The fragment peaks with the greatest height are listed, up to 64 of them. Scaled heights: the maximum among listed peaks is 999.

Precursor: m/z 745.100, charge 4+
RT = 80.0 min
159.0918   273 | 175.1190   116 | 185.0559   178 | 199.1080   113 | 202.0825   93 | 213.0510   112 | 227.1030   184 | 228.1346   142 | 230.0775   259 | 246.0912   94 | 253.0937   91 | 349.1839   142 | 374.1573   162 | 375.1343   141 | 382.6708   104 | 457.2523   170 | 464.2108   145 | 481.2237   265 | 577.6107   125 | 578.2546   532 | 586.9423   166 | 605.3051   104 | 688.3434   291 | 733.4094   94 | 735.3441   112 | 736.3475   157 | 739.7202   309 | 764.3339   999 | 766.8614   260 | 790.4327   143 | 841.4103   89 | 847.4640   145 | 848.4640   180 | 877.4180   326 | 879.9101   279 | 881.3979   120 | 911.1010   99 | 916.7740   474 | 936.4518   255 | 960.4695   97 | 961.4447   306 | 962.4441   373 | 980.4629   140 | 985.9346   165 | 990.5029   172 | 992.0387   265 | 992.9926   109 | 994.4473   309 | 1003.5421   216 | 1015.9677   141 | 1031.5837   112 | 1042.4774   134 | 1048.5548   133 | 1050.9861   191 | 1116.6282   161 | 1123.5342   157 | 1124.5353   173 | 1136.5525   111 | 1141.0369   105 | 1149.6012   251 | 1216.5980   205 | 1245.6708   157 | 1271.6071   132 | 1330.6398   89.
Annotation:
* 159.0918 = imm(W)
* 175.1190 = y1
* 199.1080 = internal PE-CO
* 202.0825 = a2
* 213.0510 = b2-NH3
* 227.1030 = internal PE
* 230.0775 = b2
* 349.1839 = y3
* 374.1573 = y6-NH3++
* 382.6708 = y6++
* 464.2108 = y4
* 578.2546 = y5
* 605.3051 = internal PEAAVH
* 764.3339 = y6
* 841.4103 = y22+++
* 877.4180 = y7
* 881.3979 = b16++
* 916.7740 = y24+++
* 985.9346 = b18-NH3++
* 990.5029 = y8
* 994.4473 = b18++
* 1015.9677 = y17++
* 1042.4774 = b19-NH3++
* 1050.9861 = b19++
* 1141.0369 = y19++
* 1216.5980 = y10
* 1330.6398 = y11
First choice: DNPEAAVHIFEGTHENPELIWNDSSR (firm)
Formula: C129H189N37O45
Theoretical neutral mass: 2976.3638 Da
Intensity explained: 47%
Bonds covered: 13 of 25
Measured neutral mass: 2976.371 Da
Residues the ladder does not order: D1-N2, P3-E4, A5-V7, H8-I9, F10-E15, P17-E18
Likely interfering peptide: NMELNVLDSLNTK, charge 2, m/z 745.88; its peaks: b2 246.0912, b3 375.1343, y7 790.4327, y9 1003.5421, y10 1116.6282, y11 1245.6708

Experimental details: Taxon: Cricetulus griseus. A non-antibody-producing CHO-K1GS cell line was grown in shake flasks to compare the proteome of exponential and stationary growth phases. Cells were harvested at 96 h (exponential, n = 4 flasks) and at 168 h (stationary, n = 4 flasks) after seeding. Sample conditions: strain: CHO-K1GS (non-antibody producing); material: cell pellet; medium: CD FortiCHO with 4 mM L-glutamine; treatment: cycloheximide before harvest; dose: 100 µg/ml for 5 min; time: 96 h (exponential phase). Digestion enzyme: trypsin. The peptide ions were fragmented by HCD; the mass spectrometer was Orbitrap Eclipse.